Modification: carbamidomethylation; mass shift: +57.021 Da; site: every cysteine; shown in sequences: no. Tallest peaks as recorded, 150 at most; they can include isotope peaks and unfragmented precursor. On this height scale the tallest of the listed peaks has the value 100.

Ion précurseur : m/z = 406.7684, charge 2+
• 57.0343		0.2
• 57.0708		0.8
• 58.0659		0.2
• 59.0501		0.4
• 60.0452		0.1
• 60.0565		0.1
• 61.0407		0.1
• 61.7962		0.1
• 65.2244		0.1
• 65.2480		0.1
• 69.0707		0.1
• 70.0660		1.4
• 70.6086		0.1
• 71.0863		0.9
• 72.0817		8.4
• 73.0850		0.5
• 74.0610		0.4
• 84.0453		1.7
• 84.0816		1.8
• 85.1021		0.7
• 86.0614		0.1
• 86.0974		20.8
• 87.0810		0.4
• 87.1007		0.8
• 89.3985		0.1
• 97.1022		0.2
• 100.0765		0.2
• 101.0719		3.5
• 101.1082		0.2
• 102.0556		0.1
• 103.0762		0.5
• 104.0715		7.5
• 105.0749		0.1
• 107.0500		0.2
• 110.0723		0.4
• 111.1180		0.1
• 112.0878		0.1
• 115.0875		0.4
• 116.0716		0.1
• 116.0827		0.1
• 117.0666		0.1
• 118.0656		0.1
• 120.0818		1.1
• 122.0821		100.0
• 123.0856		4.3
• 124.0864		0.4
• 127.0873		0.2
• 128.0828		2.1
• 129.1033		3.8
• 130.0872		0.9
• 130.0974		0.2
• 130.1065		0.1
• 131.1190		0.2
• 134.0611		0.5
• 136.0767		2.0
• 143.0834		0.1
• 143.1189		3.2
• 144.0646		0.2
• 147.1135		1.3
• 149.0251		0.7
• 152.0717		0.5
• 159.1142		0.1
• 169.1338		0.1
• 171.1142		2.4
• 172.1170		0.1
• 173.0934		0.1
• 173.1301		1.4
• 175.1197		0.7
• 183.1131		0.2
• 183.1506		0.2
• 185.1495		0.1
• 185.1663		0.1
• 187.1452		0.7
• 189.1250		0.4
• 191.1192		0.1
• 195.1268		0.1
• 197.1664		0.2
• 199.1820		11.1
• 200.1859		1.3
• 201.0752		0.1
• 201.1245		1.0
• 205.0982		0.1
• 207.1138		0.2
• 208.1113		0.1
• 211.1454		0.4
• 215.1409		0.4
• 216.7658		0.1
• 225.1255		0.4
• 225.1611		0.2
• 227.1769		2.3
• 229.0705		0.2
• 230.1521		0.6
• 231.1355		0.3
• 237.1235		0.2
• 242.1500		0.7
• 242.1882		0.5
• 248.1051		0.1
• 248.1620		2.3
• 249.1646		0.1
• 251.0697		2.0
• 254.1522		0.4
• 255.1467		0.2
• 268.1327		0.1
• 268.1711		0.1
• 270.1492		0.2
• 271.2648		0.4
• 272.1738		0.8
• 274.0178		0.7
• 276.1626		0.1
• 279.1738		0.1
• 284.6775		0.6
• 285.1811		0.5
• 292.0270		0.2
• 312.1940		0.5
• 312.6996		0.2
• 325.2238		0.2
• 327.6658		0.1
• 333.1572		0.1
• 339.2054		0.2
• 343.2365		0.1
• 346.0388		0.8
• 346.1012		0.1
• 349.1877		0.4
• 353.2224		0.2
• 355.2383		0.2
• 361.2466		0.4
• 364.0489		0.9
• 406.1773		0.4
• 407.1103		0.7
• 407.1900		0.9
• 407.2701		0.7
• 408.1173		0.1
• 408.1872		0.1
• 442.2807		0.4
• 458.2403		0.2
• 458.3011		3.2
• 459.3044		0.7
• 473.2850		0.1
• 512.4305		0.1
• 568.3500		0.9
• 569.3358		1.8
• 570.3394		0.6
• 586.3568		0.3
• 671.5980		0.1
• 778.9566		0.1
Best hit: LLQPLTK
Reliability: confident, 98%
Competing matches: none found
Calculated monoisotopic mass: 811.5167 Da
Error: +6.8 ppm
Matched intensity: 28%
Bond coverage: 5 of 6
Precursor neutral mass: 811.522 Da
Fragment matches:
y1 147.1135
y2 248.1620
y3 361.2466
y4 458.3011
y5 586.3568
b2 227.1769
b3 355.2383
y1-H2O 129.1033
y1-NH3 130.0872
y2-H2O 230.1521
y2-NH3 231.1355
y3-H2O 343.2365
y5-H2O 568.3500
y5-NH3 569.3358
y5-H2O++ 284.6775
a2 199.1820
PLT internal 312.1940
LQP internal 339.2054
imm P 70.0660
imm T 74.0610
imm Q-NH3 84.0453
imm K-NH3 84.0816
imm L/I 86.0974
imm Q 101.0719
imm K 101.1082
imm L/I iso1 87.1007
y1-H2O iso1 130.1065
a2 iso1 200.1859
y2 iso1 249.1646
y4 iso1 459.3044
y5-NH3 iso1 570.3394

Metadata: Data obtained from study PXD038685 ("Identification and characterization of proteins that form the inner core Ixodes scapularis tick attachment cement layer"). Species in the dataset: Ixodes scapularis and Oryctolagus cuniculus. The study identifies proteins forming the inner core layer of Ixodes scapularis attachment cement, aiming to find targets whose disruption would prevent tick feeding. Cement was isolated by laser-capture microdissection from cryosections of rabbit skin biopsies at sites where adult female ticks had been attached for 6 h or 24 h, and proteins were identified by LC-MS/MS, with unfed tick mouthparts used for comparison. The sample: extract: urea protein extract, trypsin digest. The digesting enzyme was trypsin. Instrument for these spectra: Q Exactive HF.